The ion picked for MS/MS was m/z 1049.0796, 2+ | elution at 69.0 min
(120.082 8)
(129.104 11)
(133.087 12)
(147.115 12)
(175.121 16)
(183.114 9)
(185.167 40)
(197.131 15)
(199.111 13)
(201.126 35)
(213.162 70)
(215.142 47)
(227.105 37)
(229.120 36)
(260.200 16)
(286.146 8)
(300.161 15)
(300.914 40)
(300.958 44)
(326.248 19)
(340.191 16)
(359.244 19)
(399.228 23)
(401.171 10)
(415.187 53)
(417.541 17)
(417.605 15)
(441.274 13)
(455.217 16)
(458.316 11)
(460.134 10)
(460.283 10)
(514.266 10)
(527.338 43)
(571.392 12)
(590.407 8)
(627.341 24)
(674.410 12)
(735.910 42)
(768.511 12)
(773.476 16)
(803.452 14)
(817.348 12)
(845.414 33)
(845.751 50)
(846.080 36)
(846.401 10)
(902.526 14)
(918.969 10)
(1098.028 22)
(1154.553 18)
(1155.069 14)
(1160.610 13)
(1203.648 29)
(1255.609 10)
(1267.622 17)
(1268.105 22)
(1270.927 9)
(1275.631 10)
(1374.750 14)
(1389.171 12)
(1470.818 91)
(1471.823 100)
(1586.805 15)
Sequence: VIIDADPGIDDSLAMLVALR [99%]
Mods: none; Formula: C92H157N23O30S; Calculated mass: 2096.1187 Da; Matched intensity: 39%; Backbone bonds with an ion: 10 of 19; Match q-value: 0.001; Organism: Leuconostoc gasicomitatum
Explained peaks: y1 at 175.121; a2 at 185.167; b2 at 213.162; int IDA at 300.161; b3 at 326.248; y3 at 359.244; int GIDD at 401.171; int IDAD at 415.187; b4 at 441.274; y4 at 458.316; y5 at 571.392; b6 at 627.341; y14++ at 735.910; y7 at 773.476; y11 at 1203.648; y14 at 1470.818; y14 isotope at 1471.823

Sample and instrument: Proteins were proteolysed with trypsin. Fragmentation was carried out by HCD, with Q Exactive HF-X as the instrument.